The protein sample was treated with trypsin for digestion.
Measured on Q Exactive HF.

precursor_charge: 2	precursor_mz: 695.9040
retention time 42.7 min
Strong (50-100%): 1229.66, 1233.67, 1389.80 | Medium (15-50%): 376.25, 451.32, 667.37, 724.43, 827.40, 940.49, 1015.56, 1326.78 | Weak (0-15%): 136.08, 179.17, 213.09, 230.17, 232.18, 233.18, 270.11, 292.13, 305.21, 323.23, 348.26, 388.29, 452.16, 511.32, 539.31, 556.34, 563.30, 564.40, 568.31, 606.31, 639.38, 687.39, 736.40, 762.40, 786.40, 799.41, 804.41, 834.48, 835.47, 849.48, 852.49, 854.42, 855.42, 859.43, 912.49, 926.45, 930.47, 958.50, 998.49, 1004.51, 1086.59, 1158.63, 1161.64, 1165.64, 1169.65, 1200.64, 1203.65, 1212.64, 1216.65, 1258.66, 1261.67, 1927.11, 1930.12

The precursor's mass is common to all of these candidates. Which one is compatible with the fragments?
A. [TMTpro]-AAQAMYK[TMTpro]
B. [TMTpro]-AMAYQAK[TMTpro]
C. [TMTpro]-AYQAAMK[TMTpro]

C
Match counts for b and y ions: 4 for A, 4 for B and 8 for C.

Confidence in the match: 95%
Ion assignments: 451.32 = y1+, 724.43 = y4+, 852.49 = y5+, 1015.56 = y6+, 376.25 = b1+, 539.31 = b2+, 667.37 = b3+, 940.49 = b6+, 835.47 = y5-NH3+, 348.26 = a1+, 511.32 = a2+, 639.38 = a3+, 912.49 = a6+, 687.39 = prec-NH3++, 136.08 = immonium Y, 305.21 = whole tag